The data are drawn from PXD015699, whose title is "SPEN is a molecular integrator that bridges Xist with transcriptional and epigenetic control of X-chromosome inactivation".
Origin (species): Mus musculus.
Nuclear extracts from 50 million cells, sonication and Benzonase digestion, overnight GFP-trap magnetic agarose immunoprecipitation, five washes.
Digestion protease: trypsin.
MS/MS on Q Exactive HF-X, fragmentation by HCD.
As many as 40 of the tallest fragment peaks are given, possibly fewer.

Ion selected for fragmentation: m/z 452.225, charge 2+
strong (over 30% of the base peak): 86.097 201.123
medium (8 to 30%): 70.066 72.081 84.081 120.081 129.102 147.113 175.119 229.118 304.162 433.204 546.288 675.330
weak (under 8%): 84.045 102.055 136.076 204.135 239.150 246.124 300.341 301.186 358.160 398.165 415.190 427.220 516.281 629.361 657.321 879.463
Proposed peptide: DLEIEER
Estimated confidence: 99%
Also possible: none
PTMs: none
Molecular formula: C37H62N10O16
Bonds covered: 5 of 6
Source protein: Ankyrin repeat domain-containing protein 11 (Ankrd11, E9Q4F7)
Protein positions: 1581-1587
Taxon: Mus musculus
Precursor neutral mass: 902.435 Da
Fragment ions:
201.123: a2
86.097: imm. L/I
675.330: y5
229.118: b2
546.288: y4
175.119: y1
304.162: y2
433.204: y3
657.321: y5-H2O
102.055: imm. E
358.160: b3
84.045: imm. E-H2O
415.190: y3-H2O